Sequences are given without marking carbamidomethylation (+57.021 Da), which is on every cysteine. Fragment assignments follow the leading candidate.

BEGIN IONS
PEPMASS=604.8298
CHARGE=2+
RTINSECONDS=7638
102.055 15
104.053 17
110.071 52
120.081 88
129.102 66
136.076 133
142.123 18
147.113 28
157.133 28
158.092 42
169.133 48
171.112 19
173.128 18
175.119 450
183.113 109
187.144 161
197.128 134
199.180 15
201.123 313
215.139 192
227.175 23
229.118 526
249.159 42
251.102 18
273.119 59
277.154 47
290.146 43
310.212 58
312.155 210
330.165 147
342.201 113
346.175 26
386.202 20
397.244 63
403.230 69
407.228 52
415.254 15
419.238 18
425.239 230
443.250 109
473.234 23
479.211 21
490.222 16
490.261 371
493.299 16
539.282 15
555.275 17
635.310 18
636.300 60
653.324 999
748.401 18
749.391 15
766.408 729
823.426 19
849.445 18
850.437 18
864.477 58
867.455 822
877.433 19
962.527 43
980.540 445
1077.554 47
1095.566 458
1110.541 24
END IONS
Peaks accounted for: 136.076 immonium Y; 158.092 y(1)-NH3; 175.119 y(1); 187.144 int LT-CO; 197.128 int LT-H2O; 201.123 a(2); 215.139 int LT; 229.118 b(2); 249.159 int LY-CO; 251.102 int YS; 273.119 y(2)-NH3; 277.154 int LY; 290.146 y(2); 312.155 int DLT-H2O; 330.165 int DLT; 342.201 b(3); 386.202 y(3)-NH3; 403.230 y(3); 415.254 a(4); 425.239 b(4)-H2O; 443.250 b(4); 473.234 y(4)-NH3; 479.211 int YSLD; 490.261 y(4); 539.282 y(9)-H2O 2+; 635.310 y(5)-H2O; 636.300 y(5)-NH3; 653.324 y(5); 748.401 y(6)-H2O; 766.408 y(6); 849.445 y(7)-H2O; 850.437 y(7)-NH3; 867.455 y(7); 962.527 y(8)-H2O; 980.540 y(8); 1077.554 y(9)-H2O; 1095.566 y(9)
Best match: IDLTLYSLDR (99%)
Modifications: none
Elemental formula: C54H89N13O18
Calculated monoisotopic mass: 1207.6449 Da
Error: +0.2 ppm
Explained intensity: 88%
Bond coverage: 9 of 9
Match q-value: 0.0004
Observed mass: 1207.645 Da
Order not shown by the fragments: none

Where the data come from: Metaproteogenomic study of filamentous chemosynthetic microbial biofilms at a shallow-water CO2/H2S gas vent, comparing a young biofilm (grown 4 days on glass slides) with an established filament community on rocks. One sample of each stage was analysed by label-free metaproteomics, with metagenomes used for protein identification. Digestion protease: trypsin.